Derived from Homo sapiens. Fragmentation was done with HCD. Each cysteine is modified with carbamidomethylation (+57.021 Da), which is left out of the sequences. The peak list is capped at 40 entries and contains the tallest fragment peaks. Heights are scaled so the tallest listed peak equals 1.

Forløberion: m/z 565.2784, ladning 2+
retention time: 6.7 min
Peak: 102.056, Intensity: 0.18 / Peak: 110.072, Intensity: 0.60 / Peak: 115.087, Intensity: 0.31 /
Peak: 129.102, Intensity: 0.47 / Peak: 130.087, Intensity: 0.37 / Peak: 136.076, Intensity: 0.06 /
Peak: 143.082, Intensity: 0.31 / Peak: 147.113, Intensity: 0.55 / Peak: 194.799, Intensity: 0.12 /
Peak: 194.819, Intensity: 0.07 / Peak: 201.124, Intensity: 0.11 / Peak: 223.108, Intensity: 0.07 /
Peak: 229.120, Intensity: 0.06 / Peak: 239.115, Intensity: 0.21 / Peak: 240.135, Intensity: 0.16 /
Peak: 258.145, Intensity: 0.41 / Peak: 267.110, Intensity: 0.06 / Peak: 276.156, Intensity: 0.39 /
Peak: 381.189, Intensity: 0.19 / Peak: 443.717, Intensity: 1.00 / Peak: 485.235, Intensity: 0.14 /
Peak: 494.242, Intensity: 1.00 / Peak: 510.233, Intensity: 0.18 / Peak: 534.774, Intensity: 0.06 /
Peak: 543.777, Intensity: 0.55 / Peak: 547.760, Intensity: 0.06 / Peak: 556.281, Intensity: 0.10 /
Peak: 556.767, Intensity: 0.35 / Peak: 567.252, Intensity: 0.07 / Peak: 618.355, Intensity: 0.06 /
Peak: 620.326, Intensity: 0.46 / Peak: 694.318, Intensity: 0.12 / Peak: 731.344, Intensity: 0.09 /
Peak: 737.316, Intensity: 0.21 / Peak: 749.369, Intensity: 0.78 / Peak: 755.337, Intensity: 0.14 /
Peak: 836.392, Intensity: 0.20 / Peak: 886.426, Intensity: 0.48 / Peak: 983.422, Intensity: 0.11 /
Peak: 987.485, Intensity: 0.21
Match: [+43.0058]-VTHEGSTVEK
Estimated confidence: 99%
Lower-ranked matches: nothing close
Modified residues: carbamylation on the N-terminus | Molecular formula: C46H76N14O19 | Calculated mass: 1128.5411 Da | Precursor mass error: +1.0 ppm | Bond coverage: 8 of 9 | Neutral mass: 1128.542 Da | Residues the ladder does not order: S6-T7
Peak identities:
ion	m/z
y1	147.11
y2	276.16
y6	620.33
y7	749.37
y8	886.43
y8²⁺	443.72
y9	987.49
y9²⁺	494.24
b1	143.08
b3	381.19
b4	510.23
b5	567.25
b7	755.34
y1-H2O	129.10
y1-NH3	130.09
y2-H2O	258.15
y9-H2O²⁺	485.24
b7-H2O	737.32
b8-H2O	836.39
a1	115.09
precursor-NH3²⁺	556.77
internal TV	201.12
internal VE	229.12
internal TH	239.12
internal HE	267.11
E immonium	102.06
H immonium	110.07